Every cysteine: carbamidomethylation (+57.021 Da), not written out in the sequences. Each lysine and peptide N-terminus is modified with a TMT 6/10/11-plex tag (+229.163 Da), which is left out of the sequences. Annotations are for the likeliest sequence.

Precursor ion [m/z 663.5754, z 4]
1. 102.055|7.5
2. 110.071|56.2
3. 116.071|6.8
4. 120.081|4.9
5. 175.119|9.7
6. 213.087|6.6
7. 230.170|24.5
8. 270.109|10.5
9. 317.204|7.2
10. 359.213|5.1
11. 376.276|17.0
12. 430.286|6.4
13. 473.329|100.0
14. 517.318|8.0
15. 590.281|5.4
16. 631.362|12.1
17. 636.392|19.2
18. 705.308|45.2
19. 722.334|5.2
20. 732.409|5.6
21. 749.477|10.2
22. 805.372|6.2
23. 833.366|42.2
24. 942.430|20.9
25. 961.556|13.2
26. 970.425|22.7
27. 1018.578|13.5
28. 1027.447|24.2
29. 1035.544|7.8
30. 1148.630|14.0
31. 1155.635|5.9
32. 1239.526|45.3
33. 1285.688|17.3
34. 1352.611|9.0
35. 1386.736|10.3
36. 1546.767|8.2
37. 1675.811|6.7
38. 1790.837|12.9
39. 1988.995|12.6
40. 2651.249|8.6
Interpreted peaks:
175.119	y1
1035.544	y6
1148.630	y7
1285.688	y8
1386.736	y9
1546.767	y10
1675.811	y11
1790.837	y12
317.204	b1
430.286	b2
517.318	b3
631.362	b4
732.409	b5
102.055	imm. E
110.071	imm. H
230.170	whole tag
Interpretation: SLSNTEDECTHLKEMNER
Est. probability: 0.99
Formula: C102[13C]8H181N29[15N]2O40S2; Precursor mass error: -0.3 ppm; Backbone bonds with an ion: 13 of 17; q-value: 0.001; Organism: Homo sapiens; Precursor neutral mass: 2650.272 Da; Residues whose order the peaks leave open: K13-E17

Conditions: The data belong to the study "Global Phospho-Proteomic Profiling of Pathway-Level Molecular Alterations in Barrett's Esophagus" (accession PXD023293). Sample species: Homo sapiens. The sample: material: esophageal biopsy; multiplexed: Barrett's esophagus, paired adjacent normal and non-Barrett's control biopsies. Digestion was done with trypsin. Tandem mass spectra were obtained on Q Exactive HF-X. Fragments with a clear isotope pattern were recalculated as singly charged ions.